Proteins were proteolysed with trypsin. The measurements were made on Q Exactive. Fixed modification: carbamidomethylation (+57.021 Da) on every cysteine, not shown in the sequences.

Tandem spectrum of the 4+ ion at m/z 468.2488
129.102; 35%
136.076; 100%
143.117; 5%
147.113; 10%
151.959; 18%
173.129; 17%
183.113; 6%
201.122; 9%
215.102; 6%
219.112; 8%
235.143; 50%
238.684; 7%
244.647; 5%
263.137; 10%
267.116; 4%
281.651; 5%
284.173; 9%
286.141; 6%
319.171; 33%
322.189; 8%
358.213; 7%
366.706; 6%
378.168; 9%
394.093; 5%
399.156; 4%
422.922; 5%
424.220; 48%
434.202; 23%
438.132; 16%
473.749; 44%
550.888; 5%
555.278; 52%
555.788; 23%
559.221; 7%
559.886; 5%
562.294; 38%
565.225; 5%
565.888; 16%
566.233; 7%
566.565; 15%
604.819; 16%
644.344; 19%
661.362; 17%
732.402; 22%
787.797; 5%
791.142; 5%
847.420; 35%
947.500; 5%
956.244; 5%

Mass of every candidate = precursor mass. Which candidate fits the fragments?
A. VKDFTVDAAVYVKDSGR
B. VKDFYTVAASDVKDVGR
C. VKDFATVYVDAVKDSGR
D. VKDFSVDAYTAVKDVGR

Answer: C, VKDFATVYVDAVKDSGR. Matched b and y ions by option: 6 for A, 1 for B, 12 for C and 0 for D.

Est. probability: 99%
Peak identities:
136.08: imm. Y
173.13: internal-TV-CO
183.11: internal-TV-H2O
201.12: internal-TV
215.10: internal-VD
219.11: internal-FA
235.14: internal-VY-CO
263.14: internal-VY
281.65: y5^2+
286.14: internal-VDA
319.17: y3
366.71: y7^2+
378.17: internal-YVD
424.22: y8^2+
434.20: y4
473.75: y9^2+
555.28: y10^2+
562.29: y5
604.82: y11^2+
644.34: b6-H2O
661.36: y6
732.40: y7
847.42: y8